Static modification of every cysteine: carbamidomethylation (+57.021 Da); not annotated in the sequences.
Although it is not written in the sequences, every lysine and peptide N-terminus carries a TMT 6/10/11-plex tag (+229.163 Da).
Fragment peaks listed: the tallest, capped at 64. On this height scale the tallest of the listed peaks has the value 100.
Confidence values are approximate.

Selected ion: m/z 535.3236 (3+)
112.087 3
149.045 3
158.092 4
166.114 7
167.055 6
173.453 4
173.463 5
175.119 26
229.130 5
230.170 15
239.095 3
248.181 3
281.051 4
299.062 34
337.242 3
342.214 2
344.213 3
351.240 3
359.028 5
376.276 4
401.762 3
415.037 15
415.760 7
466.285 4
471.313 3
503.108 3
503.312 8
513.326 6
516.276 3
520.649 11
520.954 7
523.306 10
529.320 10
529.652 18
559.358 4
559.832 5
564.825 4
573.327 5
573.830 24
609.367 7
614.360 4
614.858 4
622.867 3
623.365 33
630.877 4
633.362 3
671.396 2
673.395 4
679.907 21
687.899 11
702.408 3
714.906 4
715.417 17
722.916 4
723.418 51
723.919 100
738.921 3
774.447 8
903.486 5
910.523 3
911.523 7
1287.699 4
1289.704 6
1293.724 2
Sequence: NKETNTVLAR
Estimated probability: 99%
Other possibilities: none found
Matched intensity: 37%
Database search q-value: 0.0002
Protein: RalBP1-associated Eps domain-containing protein 1 (REPS1, Q96D71)
Residues whose order the peaks leave open: none
Labelled peaks: 112.087: imm R-NH3, 158.092: y1-NH3, 175.119: y1, 229.130: y2-NH3, 230.170: cleaved tag, 342.214: y3-NH3, 344.213: b1, 351.240: b2^2, 415.760: b3^2, 466.285: b4^2, 523.306: b5^2, 529.320: p-H2O^3, 529.652: p-NH3^3, 559.358: y5, 564.825: b6-H2O^2, 573.830: b6^2, 614.360: b7-H2O^2, 614.858: b7-H2O^2 isotope, 623.365: b7^2, 630.877: y9^2, 671.396: b8-NH3^2, 673.395: y6, 679.907: b8^2, 774.447: y7, 903.486: y8

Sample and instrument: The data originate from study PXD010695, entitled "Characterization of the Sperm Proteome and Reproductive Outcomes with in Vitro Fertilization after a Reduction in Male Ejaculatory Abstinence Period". The sample was prepared from Homo sapiens. Recorded for this sample: material: sperm from semen; clinical group: normal. Digest: trypsin. The peptide ions were fragmented by HCD; the mass spectrometer was Orbitrap Fusion.